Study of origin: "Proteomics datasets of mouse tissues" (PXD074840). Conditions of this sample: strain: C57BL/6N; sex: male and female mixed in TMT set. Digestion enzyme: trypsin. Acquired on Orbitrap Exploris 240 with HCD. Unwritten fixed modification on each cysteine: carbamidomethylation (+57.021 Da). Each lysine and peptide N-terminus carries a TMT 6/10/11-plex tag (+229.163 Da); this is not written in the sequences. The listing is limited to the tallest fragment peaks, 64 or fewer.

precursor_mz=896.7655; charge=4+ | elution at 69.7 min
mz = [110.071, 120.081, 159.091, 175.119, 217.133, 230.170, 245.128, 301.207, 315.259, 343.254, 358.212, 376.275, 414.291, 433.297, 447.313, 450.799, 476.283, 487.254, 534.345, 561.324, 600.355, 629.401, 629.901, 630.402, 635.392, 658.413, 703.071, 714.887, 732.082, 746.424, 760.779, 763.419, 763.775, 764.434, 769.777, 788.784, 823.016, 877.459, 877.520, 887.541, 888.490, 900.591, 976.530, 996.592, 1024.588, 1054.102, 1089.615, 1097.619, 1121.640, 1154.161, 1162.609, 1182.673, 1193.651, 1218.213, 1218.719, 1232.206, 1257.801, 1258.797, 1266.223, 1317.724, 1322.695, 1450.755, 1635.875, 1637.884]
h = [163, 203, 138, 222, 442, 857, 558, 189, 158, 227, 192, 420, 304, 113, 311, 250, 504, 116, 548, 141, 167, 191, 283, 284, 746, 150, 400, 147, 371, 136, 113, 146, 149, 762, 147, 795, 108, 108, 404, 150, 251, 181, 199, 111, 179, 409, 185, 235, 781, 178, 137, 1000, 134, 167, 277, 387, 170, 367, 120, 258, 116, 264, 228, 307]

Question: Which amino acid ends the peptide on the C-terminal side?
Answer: Lysine, written K.

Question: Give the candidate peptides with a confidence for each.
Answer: KVVDNTTAKEFADSLGVPFLETSAK [99%]

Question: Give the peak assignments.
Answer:
| m/z | ion |
|---|---|
| 1182.673 | b16^2 |
| 230.170 | intact tag |
| 788.784 | b16^3 |
| 1121.640 | y8 |
| 764.434 | y5 |
| 635.392 | y4 |
| 245.128 | PF internal |
| 534.345 | y3 |
| 217.133 | PF-CO internal |
| 376.275 | y1 |
| 1054.102 | b13^2 |
| 877.520 | y6 |
| 703.071 | b13^3 |
| 1232.206 | b17^2 |
| 732.082 | b14^3 |
| 447.313 | y2 |
| 450.799 | b4^2 |
| 1097.619 | b14^2 |
| 120.081 | immonium F |
| 358.212 | PFL internal |
| 900.591 | b4 |
| 1024.588 | y7 |
| 1154.161 | b15^2 |
| 600.355 | b7-NH3^2 |
| 887.541 | b10^2 |
| 769.777 | b15^3 |
| 561.324 | y8^2 |
| 746.424 | y5-H2O |
| 487.254 | PFLE internal |
| 996.592 | b12^2 |
| 823.016 | b9^2 |
Probable second peptide in the scan: IQEYNVLLDTLSR, charge 2, m/z 897.00; its peaks: y1 175.119, y4 476.283, b4 763.419, b5 877.459, b6 976.530, b7 1089.615, y10 1193.651, b9 1317.724, y11 1322.695, y12 1450.755